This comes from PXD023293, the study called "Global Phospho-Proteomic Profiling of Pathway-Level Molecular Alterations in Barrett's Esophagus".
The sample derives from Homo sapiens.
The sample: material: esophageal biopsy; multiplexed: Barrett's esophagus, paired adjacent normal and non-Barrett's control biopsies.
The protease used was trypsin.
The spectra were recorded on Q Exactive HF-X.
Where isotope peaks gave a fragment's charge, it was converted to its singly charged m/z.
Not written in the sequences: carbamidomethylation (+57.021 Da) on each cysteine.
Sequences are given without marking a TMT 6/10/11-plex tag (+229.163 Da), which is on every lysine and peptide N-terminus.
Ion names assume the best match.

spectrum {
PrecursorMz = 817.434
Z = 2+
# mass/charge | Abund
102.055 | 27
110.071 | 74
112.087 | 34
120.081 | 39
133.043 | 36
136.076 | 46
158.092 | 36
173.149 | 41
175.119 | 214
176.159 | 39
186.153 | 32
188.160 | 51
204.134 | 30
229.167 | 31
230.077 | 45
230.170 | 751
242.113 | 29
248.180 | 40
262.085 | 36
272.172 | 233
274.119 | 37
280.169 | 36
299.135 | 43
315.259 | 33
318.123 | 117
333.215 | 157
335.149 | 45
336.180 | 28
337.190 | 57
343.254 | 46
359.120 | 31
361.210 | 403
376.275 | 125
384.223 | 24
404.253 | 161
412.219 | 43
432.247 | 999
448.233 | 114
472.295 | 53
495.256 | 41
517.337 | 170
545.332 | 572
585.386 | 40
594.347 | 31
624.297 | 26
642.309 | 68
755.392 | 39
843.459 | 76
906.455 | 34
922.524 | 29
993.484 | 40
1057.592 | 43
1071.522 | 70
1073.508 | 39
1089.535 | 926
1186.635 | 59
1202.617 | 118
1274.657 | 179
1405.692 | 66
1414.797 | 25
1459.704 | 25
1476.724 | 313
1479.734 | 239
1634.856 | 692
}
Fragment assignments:
432.247 b2
1089.535 y10
230.170 whole tag
545.332 b3
361.210 b1
175.119 y1
517.337 a3
404.253 a2
333.215 a1
1202.617 y11
318.123 y2-NH3
448.233 y3
843.459 b7
1071.522 y10-H2O
1186.635 b10
335.149 y2
1057.592 b9
299.135 internal PSGG
412.219 internal PSGGL
133.043 C(cam) immonium
158.092 y1-NH3
112.087 R-NH3 immonium
242.113 internal PSG
102.055 E immonium
Sequence: MAIPSGGLTEICR
Chance of being right: 99%
Modified residues: only the fixed ones; Explained intensity: 63%; Cleavages seen: 8 of 12; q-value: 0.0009; Protein match: SAM and SH3 domain-containing protein 1 (SASH1, O94885); Organism: Homo sapiens; Measured neutral mass: 1632.853 Da; Order taken from the database: P4-G7, L8-T9